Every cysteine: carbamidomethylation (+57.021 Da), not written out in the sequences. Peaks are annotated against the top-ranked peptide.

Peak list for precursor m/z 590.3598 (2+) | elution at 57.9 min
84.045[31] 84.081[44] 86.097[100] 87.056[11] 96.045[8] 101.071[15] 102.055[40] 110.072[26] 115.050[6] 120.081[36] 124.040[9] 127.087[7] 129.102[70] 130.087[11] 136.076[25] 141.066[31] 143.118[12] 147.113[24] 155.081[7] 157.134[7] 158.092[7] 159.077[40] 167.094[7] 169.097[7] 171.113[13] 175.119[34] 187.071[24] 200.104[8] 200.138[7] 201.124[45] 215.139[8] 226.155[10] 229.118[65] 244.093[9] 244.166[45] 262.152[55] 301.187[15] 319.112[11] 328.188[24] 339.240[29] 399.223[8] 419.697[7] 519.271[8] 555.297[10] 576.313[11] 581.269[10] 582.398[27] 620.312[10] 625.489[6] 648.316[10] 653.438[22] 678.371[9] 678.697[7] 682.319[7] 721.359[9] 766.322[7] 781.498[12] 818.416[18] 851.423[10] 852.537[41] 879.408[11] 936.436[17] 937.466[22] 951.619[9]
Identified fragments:
y1	147.11
y2	244.17
y5	582.40
y6	653.44
y7	781.50
y8	852.54
b2	229.12
b3	328.19
b4	399.22
y1-H2O	129.10
y1-NH3	130.09
y2-H2O	226.16
a2	201.12
int(PLK)	339.24
Q-NH3 immonium	84.05
K-NH3 immonium	84.08
L/I immonium	86.10
Q immonium	101.07
Putative IDs:
1) DLVAQAPLKPK: very high, 99%
Formula: C54H94N14O15; Calculated monoisotopic mass: 1178.7023 Da; Explained intensity: 48%; Cleavages seen: 7 of 10; Source protein: Metastasis-associated protein MTA2 (MTA2, O94776)

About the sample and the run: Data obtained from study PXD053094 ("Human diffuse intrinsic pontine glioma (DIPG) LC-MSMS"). The biological material was derived from Homo sapiens. Whole-cell lysates of DIPG cells immunoprecipitated with anti-Flag affinity gel, eluates run on SDS-PAGE, Coomassie-stained bands excised, in-gel digested and analysed by LC-MS/MS on a Q Exactive HF; database search against human UniProt at 1% FDR. Sample conditions: material: anti-Flag immunoprecipitate from whole-cell lysate; extract: Flag affinity pull-down, SDS-PAGE gel bands. Peptides were produced with trypsin as the protease. The peptide ions were fragmented by HCD; the mass spectrometer was Q Exactive HF.